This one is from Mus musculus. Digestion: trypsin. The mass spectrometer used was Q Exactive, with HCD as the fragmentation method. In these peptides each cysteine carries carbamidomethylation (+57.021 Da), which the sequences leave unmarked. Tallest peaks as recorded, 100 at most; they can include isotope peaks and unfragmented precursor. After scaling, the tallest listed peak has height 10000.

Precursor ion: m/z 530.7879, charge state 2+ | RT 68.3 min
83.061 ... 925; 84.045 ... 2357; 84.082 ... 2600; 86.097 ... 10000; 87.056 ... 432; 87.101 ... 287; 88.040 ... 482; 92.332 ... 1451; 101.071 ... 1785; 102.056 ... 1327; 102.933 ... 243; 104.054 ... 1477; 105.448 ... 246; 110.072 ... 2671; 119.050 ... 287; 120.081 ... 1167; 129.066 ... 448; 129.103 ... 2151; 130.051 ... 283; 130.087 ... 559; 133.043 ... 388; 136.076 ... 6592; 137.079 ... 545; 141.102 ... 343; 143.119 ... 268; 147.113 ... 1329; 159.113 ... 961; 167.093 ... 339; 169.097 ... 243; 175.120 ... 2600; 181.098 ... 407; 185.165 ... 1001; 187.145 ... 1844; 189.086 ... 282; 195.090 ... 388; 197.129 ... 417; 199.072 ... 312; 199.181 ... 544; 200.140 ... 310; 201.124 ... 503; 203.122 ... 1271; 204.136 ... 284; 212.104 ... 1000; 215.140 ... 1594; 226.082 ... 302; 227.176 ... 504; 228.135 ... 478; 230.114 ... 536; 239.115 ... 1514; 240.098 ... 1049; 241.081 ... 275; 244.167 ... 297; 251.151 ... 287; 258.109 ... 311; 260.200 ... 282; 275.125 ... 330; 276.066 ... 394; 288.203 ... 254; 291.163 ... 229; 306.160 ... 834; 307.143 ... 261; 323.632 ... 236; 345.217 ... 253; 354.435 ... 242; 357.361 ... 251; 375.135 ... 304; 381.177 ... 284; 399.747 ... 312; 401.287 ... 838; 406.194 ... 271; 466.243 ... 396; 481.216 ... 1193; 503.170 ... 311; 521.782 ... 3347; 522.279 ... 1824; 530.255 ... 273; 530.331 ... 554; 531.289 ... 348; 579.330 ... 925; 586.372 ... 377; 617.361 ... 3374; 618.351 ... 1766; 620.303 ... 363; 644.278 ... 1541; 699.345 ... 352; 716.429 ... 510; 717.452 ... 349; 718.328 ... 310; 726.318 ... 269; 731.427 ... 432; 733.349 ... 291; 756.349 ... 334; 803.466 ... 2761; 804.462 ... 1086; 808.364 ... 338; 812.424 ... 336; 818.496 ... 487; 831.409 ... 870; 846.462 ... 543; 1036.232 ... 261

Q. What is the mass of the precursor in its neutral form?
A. Taking the proton mass 1.00728 off the m/z and then multiplying by 2 gives 1059.561 Da.

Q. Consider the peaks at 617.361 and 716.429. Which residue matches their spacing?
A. For a gap of 99.068, the match is valine (V), with residue mass 99.068.

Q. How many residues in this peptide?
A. 9 residues.

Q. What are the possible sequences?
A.
1) QESVSELLR: 99%

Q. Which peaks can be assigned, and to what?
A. 86.10 = immonium L/I; 617.36 = y5; 521.78 = p-18^2+; 803.47 = y7; 175.12 = y1; 84.05 = immonium E-18; 522.28 = p-18^2+ isotope; 101.07 = a1; 102.06 = immonium E; 804.46 = y7 isotope; 240.10 = b2-18; 401.29 = y3; 230.11 = a2; 716.43 = y6; 756.35 = b7-17; 258.11 = b2; 87.10 = immonium L/I isotope; 241.08 = b2-17; 288.20 = y2

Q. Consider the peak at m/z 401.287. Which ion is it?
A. What appears at m/z 401.287 is y3, namely the last 3 residues (LLR), charge 1+.

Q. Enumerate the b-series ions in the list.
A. b2.